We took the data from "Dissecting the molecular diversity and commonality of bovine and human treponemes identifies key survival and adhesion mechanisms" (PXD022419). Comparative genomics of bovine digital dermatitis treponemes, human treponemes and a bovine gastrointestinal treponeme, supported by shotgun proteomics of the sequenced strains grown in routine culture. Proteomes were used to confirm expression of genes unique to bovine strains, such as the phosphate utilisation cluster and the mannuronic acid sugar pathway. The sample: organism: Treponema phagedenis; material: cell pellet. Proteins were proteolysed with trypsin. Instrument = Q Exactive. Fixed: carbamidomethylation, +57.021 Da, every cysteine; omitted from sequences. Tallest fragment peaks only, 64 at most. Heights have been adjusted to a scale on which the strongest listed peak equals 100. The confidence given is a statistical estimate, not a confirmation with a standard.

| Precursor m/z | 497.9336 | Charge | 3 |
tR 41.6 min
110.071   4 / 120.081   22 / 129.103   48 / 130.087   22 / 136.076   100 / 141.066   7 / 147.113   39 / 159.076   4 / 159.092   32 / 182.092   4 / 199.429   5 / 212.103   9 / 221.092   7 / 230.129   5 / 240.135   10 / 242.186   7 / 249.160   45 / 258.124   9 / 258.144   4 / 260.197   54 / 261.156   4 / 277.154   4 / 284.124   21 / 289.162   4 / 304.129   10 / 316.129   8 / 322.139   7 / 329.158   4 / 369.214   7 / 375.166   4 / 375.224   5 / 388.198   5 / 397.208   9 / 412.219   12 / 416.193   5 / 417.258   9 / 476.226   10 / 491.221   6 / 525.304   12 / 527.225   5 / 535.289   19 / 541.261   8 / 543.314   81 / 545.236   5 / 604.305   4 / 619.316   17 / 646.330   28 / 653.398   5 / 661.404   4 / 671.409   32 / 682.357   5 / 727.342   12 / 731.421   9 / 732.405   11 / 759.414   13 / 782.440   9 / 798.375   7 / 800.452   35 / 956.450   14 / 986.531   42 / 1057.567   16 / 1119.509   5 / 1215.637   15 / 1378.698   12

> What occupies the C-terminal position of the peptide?
Lysine (K)

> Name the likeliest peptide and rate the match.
{"IYGTAWEKPADLK": 0.99}

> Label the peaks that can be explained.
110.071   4 n/a / 120.081   22 n/a / 129.103   48 y1-H2O+ / 130.087   22 y1-NH3+ / 136.076   100 Y immonium / 141.066   7 internal GT-H2O / 147.113   39 y1+ / 159.076   4 internal GT / 159.092   32 W immonium / 182.092   4 n/a / 199.429   5 n/a / 212.103   9 n/a / 221.092   7 internal YG / 230.129   5 internal AW-CO / 240.135   10 internal EK-H2O / 242.186   7 y2-H2O+ / 249.160   45 a2+ / 258.124   9 internal AW / 258.144   4 internal EK / 260.197   54 y2+ / 261.156   4 n/a / 277.154   4 b2+ / 284.124   21 internal PAD / 289.162   4 n/a / 304.129   10 internal YGT-H2O / 316.129   8 internal WE / 322.139   7 internal YGT / 329.158   4 n/a / 369.214   7 n/a / 375.166   4 n/a / 375.224   5 y3+ / 388.198   5 n/a / 397.208   9 internal PADL / 412.219   12 internal KPAD / 416.193   5 internal GTAW / 417.258   9 n/a / 476.226   10 n/a / 491.221   6 n/a / 525.304   12 y5-H2O+ / 527.225   5 n/a / 535.289   19 n/a / 541.261   8 n/a / 543.314   81 y5+ / 545.236   5 n/a / 604.305   4 n/a / 619.316   17 n/a / 646.330   28 n/a / 653.398   5 y6-H2O+ / 661.404   4 n/a / 671.409   32 y6+ / 682.357   5 n/a / 727.342   12 n/a / 731.421   9 n/a / 732.405   11 n/a / 759.414   13 n/a / 782.440   9 y7-H2O+ / 798.375   7 n/a / 800.452   35 y7+ / 956.450   14 n/a / 986.531   42 y8+ / 1057.567   16 y9+ / 1119.509   5 n/a / 1215.637   15 y11+ / 1378.698   12 y12+
Likely co-fragmented peptide: RGDFIGLISDNRK, 3+, precursor 497.61. Ions: 329.16 (b3+) | 417.26 (y3+) | 476.23 (b4+) | 619.32 (y5+) | 646.33 (b6+) | 732.41 (y6+) | 759.41 (b7+)